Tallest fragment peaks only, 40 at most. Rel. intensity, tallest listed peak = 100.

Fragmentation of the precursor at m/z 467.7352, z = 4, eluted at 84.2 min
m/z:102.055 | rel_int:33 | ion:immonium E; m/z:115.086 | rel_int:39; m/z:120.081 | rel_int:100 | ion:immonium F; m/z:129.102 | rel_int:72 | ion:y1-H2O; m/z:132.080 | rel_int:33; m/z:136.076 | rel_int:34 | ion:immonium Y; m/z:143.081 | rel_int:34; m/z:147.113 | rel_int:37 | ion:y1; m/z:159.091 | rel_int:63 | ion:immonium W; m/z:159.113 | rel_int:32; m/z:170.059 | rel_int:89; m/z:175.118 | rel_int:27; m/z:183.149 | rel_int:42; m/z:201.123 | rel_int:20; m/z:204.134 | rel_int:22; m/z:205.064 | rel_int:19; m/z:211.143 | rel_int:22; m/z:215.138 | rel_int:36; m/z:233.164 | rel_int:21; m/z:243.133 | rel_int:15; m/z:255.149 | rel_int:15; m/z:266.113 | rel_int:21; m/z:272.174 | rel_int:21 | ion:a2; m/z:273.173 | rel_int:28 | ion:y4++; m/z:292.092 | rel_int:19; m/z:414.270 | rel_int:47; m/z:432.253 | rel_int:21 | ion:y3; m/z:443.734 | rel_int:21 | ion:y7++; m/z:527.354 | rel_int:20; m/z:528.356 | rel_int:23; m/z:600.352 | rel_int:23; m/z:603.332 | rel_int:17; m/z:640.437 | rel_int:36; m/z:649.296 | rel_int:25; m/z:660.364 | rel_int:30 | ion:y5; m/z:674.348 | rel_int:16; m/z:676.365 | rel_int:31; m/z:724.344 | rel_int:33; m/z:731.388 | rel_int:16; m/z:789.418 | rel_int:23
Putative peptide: WLEYKDFPEDLERK, probability 90%
Modified residues: none | Calculated mass: 1866.9152 Da | Matched intensity: 36% | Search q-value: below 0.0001 | Order not fixed by the main ion series: W1-F7, P8-E9, E12-R13

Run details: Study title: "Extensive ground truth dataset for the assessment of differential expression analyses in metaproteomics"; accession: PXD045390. The digest was prepared with trypsin. Instrument used: Orbitrap Exploris 480. Fragmentation used: HCD.